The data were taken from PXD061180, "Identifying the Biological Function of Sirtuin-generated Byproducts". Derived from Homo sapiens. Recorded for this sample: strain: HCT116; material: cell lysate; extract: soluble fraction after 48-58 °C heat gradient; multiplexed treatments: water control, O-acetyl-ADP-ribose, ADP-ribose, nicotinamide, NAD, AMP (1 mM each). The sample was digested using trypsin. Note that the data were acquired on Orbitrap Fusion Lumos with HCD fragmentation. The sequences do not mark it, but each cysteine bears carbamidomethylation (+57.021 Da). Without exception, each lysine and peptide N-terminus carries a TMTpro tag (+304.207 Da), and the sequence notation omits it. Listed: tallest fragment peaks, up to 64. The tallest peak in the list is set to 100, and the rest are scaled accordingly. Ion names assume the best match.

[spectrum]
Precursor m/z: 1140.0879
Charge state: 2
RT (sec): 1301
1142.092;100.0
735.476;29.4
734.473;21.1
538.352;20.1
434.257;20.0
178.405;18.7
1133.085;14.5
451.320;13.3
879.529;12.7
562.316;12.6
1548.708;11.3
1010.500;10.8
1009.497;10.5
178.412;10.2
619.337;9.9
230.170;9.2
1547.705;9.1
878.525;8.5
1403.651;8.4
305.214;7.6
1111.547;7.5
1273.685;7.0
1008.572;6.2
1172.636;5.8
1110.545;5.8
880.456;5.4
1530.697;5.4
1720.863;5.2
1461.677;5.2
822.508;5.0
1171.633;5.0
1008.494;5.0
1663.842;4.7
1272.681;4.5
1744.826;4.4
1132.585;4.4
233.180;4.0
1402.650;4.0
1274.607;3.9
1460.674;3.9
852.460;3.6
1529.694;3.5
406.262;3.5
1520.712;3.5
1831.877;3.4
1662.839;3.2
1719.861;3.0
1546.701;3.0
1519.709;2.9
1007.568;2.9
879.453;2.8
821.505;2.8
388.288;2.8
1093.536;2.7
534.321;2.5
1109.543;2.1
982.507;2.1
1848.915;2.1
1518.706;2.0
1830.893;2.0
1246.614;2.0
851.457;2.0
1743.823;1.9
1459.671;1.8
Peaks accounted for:
451.320 y1
538.352 y2
734.473 y4
821.505 y5
878.525 y6
1007.568 y7
434.257 b1
562.316 b2
619.337 b3
879.453 b5
1008.494 b6
1109.543 b7
406.262 a1
534.321 a2
851.457 a5
305.214 intact tag
Proposed peptides:
- EQGPYETYEGSPVSK | 99%
Formula: C89[13C]14H157N19[15N]4O34
Matched intensity: 26%
Organism: Homo sapiens